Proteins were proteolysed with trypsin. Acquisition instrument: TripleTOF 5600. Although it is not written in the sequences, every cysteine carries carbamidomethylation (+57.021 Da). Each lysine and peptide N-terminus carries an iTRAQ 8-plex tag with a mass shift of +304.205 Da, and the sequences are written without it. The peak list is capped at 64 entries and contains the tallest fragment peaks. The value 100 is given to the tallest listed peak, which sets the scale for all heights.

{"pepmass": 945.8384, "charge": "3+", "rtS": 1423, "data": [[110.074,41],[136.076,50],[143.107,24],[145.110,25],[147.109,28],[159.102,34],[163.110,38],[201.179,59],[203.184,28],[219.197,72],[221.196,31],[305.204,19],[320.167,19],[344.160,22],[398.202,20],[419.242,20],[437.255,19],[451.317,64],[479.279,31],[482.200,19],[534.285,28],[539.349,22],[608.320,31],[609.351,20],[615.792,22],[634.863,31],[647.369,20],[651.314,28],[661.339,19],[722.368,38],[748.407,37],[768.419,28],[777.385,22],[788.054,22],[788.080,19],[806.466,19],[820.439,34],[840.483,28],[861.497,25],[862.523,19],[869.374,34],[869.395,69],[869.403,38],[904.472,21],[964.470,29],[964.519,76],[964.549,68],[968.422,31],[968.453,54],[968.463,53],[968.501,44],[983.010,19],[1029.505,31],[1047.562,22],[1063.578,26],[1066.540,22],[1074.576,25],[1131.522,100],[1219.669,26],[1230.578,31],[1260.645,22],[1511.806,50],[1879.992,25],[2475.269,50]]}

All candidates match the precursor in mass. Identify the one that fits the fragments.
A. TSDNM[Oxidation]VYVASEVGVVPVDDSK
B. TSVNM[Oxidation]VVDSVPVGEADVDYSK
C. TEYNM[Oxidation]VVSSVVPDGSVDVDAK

A fits best. The number of matched b and y ions is 10 for A, 1 for B and 1 for C.

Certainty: 0.99
Labelled peaks: 136.076 (immonium Y) | 451.317 (y1) | 608.320 (b3) | 722.368 (b4) | 869.395 (b5) | 964.519 (y6) | 968.463 (b6) | 1063.578 (y7) | 1131.522 (b7) | 1219.669 (y9) | 1230.578 (b8)